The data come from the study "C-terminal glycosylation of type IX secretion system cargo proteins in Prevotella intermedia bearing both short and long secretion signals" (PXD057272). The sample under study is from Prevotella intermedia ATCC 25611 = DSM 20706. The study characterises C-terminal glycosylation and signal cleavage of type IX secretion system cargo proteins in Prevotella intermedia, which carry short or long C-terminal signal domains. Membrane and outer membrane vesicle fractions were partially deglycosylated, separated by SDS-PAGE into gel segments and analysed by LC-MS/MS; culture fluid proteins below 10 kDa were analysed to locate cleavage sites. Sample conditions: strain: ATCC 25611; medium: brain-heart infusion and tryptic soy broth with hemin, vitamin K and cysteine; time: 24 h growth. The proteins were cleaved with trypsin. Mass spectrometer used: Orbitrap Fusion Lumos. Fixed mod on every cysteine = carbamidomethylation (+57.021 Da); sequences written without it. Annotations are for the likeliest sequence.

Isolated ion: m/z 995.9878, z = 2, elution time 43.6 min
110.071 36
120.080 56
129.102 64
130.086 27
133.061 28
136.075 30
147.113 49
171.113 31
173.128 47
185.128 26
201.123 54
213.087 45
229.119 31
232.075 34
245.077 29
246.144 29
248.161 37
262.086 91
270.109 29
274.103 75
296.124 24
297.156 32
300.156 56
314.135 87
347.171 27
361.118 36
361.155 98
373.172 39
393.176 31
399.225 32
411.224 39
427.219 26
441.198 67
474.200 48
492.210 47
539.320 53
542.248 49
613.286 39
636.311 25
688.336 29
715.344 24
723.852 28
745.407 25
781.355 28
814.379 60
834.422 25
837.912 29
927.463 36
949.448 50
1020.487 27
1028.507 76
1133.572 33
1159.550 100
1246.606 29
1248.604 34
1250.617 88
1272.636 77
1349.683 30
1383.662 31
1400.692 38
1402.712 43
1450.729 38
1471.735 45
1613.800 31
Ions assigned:
y1: 147.113
y2: 248.161
y3: 411.224
y4: 539.320
y6: 814.379
y7: 927.463
y8: 1028.507
y9: 1159.550
y10: 1272.636
y11: 1400.692
y12: 1471.735
b2: 201.123
b4: 373.172
y1-H2O: 129.102
y1-NH3: 130.086
y11-NH3: 1383.662
a2: 173.128
int. TGD: 274.103
int. FAQ: 347.171
immonium F: 120.080
immonium Y: 136.075
Peptide call: VTGDFAQLMTLCDKYTK
Est. probability: 99%
Modified residues: only the fixed ones; Molecular formula: C87H139N21O28S2; Bond coverage: 13 of 16; Observed mass: 1989.961 Da